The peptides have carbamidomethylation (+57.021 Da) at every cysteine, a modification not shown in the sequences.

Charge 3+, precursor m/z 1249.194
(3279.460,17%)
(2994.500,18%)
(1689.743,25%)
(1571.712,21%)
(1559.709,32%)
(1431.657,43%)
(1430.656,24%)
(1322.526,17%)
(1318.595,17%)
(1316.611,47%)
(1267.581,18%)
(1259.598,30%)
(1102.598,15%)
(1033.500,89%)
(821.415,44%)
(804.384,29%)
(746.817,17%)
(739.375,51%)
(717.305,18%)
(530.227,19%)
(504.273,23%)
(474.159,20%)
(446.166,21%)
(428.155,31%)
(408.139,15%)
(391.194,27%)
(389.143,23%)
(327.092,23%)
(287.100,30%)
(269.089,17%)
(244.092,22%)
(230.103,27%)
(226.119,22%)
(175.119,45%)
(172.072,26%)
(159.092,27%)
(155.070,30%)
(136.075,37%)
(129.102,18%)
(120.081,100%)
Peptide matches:
1) NGDGFVDQDEYIADM(+15.99)FSHEENGPEPDW(+31.99)VLSER: possible, 40%
2) other: possible, 60%
Neutral mass: 3744.560 Da
Peak annotations: 120.081 = Imm-F, 1033.500 = y8, 1316.611 = y11, 175.119 = y1, 821.415 = y6, 136.075 = Imm-Y, 1559.709 = y13, 1259.598 = y10, 287.100 = b3, 804.384 = y6-NH3, 159.092 = Imm-W, 391.194 = y3, 172.072 = b2, 1430.656 = y12, 504.273 = y4, 327.092 = b4-NH3, 244.092 = DQ internal, 474.159 = b5-NH3, 530.227 = PDW(+31.99)V internal, 269.089 = b3-H2O, 408.139 = DEY internal

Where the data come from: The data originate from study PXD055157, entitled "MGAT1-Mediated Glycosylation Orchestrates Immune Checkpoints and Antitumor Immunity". Species sampled: Homo sapiens. Recorded for this sample: strain: MDA-MB-468; material: cell lysate; extract: anti-Flag immunopurification, on-bead digest. The peptides come from proteins digested with trypsin. Recorded with HCD fragmentation (instrument: Q Exactive Plus).